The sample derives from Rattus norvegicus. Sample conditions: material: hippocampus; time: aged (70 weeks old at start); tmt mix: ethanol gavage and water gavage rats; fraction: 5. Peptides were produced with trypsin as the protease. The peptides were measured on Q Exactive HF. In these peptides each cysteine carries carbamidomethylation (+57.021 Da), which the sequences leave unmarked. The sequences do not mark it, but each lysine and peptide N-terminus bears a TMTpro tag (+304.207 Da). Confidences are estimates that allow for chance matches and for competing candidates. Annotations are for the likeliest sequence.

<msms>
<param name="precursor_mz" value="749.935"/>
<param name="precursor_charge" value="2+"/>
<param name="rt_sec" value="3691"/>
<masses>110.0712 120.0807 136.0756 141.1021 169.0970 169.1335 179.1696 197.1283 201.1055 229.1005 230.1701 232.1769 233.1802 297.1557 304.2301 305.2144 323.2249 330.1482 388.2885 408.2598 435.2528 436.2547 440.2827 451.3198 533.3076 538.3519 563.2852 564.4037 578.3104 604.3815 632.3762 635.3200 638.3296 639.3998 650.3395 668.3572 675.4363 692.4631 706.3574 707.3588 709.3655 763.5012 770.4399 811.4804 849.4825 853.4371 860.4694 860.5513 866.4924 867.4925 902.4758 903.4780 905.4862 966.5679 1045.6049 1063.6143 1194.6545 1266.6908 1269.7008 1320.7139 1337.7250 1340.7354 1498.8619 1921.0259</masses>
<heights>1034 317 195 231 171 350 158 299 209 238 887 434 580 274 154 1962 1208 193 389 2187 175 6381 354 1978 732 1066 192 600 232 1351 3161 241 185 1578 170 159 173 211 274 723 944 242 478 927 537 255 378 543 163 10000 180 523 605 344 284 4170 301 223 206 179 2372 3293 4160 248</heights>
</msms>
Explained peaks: 451.32 = y1; 538.35 = y2; 639.40 = y3; 770.44 = y4; 867.49 = y5; 966.57 = y6; 1063.61 = y7; 436.25 = b1; 533.31 = b2; 632.38 = b3; 860.47 = b5; 849.48 = y5-18; 1045.60 = y7-18; 408.26 = a1; 604.38 = a3; 1498.86 = precursor; 169.13 = internal-PV-28; 197.13 = internal-PV; 201.11 = internal-PM-28; 229.10 = internal-PM; 330.15 = internal-PMT; 305.21 = cleaved tag
First choice: MPVPMTSK, probability 99%
Modified residues: only the fixed ones
Intensity explained: 67%
Cleavages seen: 7 of 7
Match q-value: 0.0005
Protein match: Enhancer trap locus 4 (Etl4, A0A8I6GEH8)
Protein's organism: Rattus norvegicus
Observed mass: 1497.855 Da